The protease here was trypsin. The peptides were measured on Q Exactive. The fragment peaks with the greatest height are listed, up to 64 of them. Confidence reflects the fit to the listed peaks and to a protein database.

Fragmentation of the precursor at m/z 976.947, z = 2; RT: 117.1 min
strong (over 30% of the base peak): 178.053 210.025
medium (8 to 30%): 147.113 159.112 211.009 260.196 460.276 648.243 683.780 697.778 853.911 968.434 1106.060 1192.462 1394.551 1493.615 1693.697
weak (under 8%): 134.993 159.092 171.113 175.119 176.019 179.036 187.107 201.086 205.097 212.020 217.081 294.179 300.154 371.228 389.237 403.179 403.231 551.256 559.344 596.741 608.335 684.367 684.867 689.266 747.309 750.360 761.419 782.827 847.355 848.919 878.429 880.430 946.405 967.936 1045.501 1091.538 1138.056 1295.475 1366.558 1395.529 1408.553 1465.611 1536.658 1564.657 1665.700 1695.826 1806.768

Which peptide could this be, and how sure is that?
MDNSRDLNMDCVVAEIK
Confidence: 99%

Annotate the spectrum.
147.11 y1 | 171.11 internal VA | 201.09 internal AE | 260.20 y2 | 300.15 internal VAE | 371.23 y3-18 | 389.24 y3 | 460.28 y4 | 559.34 y5 | 596.74 b10(2+) | 648.24 b11(2+) | 689.27 b12-17(2+) | 697.78 b12(2+) | 747.31 b13(2+) | 761.42 y7 | 782.83 b14(2+) | 847.36 b15(2+) | 853.91 y15(2+) | 946.41 b8 | 967.94 p-18(2+) | 968.43 p-17(2+) | 1192.46 b10 | 1295.48 b11 | 1366.56 a12 | 1394.55 b12 | 1465.61 a13 | 1493.62 b13 | 1536.66 a14 | 1564.66 b14 | 1665.70 a15 | 1693.70 b15 | 1806.77 b16

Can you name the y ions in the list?
y1, y2, y3, y4, y5, y7 and y15.

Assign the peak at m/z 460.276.
m/z 460.276 is assigned as y4, that is, the last 4 residues (AEIK), charge 1+.

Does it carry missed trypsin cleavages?
1, C-terminal to R5.